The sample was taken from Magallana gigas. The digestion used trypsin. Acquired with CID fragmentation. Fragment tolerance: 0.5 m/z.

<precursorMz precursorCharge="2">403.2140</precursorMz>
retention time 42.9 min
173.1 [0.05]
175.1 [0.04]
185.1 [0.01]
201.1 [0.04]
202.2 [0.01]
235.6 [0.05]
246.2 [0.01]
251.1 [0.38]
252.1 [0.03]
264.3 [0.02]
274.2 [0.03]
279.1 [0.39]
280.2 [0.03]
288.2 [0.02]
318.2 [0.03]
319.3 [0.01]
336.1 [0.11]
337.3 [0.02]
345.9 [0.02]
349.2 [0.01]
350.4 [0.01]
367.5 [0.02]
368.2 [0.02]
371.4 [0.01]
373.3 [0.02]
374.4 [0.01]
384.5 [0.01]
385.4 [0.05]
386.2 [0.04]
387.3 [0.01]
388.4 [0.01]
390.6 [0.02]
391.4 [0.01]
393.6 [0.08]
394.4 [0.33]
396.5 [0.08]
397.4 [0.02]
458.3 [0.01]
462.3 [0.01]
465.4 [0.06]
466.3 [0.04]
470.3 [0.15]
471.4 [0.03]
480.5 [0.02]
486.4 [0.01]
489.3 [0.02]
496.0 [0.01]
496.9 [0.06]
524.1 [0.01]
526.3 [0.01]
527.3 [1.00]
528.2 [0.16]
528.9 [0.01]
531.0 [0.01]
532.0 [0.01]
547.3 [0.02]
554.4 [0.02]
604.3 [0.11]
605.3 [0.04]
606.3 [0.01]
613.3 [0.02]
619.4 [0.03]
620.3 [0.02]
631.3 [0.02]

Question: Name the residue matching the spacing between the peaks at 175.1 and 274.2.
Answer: The gap equals 99.1 and corresponds to valine (V), which has a residue mass of 99.1.

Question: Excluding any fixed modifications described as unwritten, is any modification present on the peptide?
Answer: No, there is none to report.

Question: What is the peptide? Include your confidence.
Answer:
- DYGPVVR (0.99)

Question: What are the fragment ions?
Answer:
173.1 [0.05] none
175.1 [0.04] y1
185.1 [0.01] none
201.1 [0.04] none
202.2 [0.01] none
235.6 [0.05] y4^2
246.2 [0.01] none
251.1 [0.38] a2
252.1 [0.03] none
264.3 [0.02] y5^2
274.2 [0.03] y2
279.1 [0.39] b2
280.2 [0.03] none
288.2 [0.02] none
318.2 [0.03] b3-H2O
319.3 [0.01] none
336.1 [0.11] b3
337.3 [0.02] none
345.9 [0.02] none
349.2 [0.01] none
350.4 [0.01] none
367.5 [0.02] none
368.2 [0.02] none
371.4 [0.01] none
373.3 [0.02] none
374.4 [0.01] none
384.5 [0.01] none
385.4 [0.05] none
386.2 [0.04] none
387.3 [0.01] none
388.4 [0.01] none
390.6 [0.02] none
391.4 [0.01] none
393.6 [0.08] none
394.4 [0.33] parent-H2O^2
396.5 [0.08] none
397.4 [0.02] none
458.3 [0.01] none
462.3 [0.01] none
465.4 [0.06] none
466.3 [0.04] none
470.3 [0.15] y4
471.4 [0.03] y4+i
480.5 [0.02] none
486.4 [0.01] none
489.3 [0.02] none
496.0 [0.01] none
496.9 [0.06] none
524.1 [0.01] none
526.3 [0.01] none
527.3 [1.00] y5
528.2 [0.16] y5+i
528.9 [0.01] none
531.0 [0.01] none
532.0 [0.01] none
547.3 [0.02] none
554.4 [0.02] none
604.3 [0.11] none
605.3 [0.04] none
606.3 [0.01] none
613.3 [0.02] none
619.4 [0.03] none
620.3 [0.02] none
631.3 [0.02] none